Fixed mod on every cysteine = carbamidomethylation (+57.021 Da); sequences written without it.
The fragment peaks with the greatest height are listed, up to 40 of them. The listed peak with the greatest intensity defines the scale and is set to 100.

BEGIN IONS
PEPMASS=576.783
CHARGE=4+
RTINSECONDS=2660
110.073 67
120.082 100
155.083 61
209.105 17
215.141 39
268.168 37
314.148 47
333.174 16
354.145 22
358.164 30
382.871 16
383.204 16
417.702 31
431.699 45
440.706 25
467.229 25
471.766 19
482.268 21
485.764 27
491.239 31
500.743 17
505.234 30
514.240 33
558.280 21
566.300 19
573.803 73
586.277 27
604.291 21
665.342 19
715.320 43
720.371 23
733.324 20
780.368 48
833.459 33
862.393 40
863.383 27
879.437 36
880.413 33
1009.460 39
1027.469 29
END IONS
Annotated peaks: 314.148 y3 +HAS; 665.342 y6 +THI; 333.174 y6^2+; 780.368 y7 +D; 879.437 y8 +V; 573.803 y11^2+ +PGL; 382.871 y11^3+; 467.229 b4; 604.291 b5 +H; 733.324 b6 +E; 880.413 b7 +F; 440.706 b7^2+; 1027.469 b8 +F; 514.240 b8^2+; 586.277 b5-H2O; 715.320 b6-H2O; 358.164 b6-H2O^2+; 862.393 b7-H2O; 431.699 b7-H2O^2+; 1009.460 b8-H2O; 505.234 b8-H2O^2+; 215.141 a2; 155.083 internal-PG; 209.105 internal-HA; 268.168 internal-PGL; 354.145 internal-DTH; 482.268 internal-PGLVD; 110.073 Imm-H; 120.082 Imm-F; 383.204 y11^3+ 13C
Top hit: ELSHHEFFMPGLVDTHIHAS
Posterior probability: 99%
Calculated mass: 2303.0793 Da
Matched intensity: 81%
Protein match: Guanine deaminase (GDA, Q9Y2T3)
Protein positions: 67-86
Measured neutral mass: 2303.103 Da

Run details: The sample was sourced from Homo sapiens. Fragmented by HCD.